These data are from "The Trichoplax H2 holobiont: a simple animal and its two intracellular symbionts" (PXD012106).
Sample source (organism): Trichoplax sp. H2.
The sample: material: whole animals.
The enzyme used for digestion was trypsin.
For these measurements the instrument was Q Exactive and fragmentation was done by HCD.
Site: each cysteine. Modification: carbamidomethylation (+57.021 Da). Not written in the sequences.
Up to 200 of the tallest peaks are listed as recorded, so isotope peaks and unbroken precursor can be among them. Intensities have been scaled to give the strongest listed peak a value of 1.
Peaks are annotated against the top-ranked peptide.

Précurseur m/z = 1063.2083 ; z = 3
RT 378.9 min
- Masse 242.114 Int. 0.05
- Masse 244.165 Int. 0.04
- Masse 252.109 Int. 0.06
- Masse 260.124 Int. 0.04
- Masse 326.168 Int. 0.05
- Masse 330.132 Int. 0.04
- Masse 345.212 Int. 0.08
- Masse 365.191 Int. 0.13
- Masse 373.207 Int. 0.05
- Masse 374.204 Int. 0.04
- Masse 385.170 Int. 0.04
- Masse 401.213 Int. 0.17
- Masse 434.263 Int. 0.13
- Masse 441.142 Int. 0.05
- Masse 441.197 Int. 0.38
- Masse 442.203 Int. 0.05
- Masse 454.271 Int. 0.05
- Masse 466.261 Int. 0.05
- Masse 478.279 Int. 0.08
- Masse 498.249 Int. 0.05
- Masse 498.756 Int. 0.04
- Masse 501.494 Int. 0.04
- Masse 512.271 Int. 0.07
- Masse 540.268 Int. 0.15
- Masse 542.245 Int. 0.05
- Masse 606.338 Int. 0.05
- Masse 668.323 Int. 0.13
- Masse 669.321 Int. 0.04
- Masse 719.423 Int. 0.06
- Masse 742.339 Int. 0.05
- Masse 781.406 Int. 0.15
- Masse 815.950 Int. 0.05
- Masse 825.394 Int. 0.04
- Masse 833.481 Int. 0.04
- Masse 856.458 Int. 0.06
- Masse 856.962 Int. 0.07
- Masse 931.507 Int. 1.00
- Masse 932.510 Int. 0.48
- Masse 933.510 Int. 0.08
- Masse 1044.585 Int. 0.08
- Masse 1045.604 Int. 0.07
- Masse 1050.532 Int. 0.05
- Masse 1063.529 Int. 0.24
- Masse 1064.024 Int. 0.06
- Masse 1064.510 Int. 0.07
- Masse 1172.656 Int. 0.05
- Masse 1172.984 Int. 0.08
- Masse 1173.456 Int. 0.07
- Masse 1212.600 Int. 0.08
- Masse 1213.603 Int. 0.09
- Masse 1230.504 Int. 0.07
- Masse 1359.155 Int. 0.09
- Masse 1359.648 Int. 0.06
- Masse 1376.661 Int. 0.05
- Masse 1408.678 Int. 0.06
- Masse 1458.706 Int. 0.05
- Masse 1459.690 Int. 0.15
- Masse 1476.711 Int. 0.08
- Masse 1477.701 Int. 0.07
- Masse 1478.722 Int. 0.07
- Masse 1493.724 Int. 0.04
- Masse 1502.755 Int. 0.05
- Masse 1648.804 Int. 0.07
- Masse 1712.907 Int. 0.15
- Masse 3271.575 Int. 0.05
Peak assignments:
434.263,y4
931.507,y9
466.261,y9²⁺
1044.585,y10
1172.656,y11
856.458,y16²⁺
252.109,b2
365.191,b3
478.279,b4
606.338,b5
719.423,b6
1212.600,b10
1476.711,b12
1458.706,b12-H2O
1459.690,b12-NH3
330.132,int DDV
385.170,int PTGE
441.197,int PLDD
540.268,int PLDDV
668.323,int PLDDVQ
442.203,int PLDD+i
669.321,int PLDDVQ+i
856.962,y16²⁺+i
932.510,y9+i
933.510,y9+2i
1213.603,b10+i
Peptide call: NHIIQINSEYYTPLDDVQIPTGEITSVK
Probability: 90%
Theoretical neutral mass: 3186.6085 Da
Mass error: -1.7 ppm
Share of listed intensity explained: 58%
Bonds covered: 11 of 27
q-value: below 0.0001
Precursor neutral mass: 3186.603 Da